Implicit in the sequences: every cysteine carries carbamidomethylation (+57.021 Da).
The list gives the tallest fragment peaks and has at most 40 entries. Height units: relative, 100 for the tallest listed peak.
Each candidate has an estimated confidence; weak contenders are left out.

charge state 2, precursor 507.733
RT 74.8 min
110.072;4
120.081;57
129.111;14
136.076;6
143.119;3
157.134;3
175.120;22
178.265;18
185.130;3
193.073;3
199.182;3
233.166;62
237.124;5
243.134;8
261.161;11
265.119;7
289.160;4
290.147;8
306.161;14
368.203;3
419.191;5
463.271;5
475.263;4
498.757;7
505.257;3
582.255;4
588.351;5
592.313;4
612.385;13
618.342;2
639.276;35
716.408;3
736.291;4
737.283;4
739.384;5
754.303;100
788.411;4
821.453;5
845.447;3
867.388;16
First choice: FLDGYEDR
Match probability: 99%
Chemical formula: C45H63N11O16; Theoretical neutral mass: 1013.4454 Da; From protein: Probable alpha-glycosyltransferase protein (RHE_CH00756, Q2KC66); Protein positions: 57-64; Organism: Rhizobium etli; Neutral mass: 1013.451 Da; Residues the ladder does not order: none
Peak assignments: 754.30 is y6, 233.17 is a2, 120.08 is imm. F, 639.28 is y5, 175.12 is y1, 867.39 is y7, 261.16 is b2, 290.15 is y2, 136.08 is imm. Y, 419.19 is y3, 736.29 is y6-H2O, 737.28 is y6-NH3, 582.26 is y4

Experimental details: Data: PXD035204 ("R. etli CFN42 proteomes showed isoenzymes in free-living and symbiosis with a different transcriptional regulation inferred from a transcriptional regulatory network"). Species: Rhizobium etli CFN 42. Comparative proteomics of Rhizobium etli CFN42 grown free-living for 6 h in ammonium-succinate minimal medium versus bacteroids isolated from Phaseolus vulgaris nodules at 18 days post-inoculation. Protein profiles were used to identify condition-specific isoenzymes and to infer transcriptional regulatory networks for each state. Recorded for this sample: strain: CFN42; material: bacteroids from root nodules; setting: symbiosis with Phaseolus vulgaris; time: 18 days post-inoculation. The protease here was trypsin. Spectra were acquired by HCD fragmentation; the instrument was LTQ.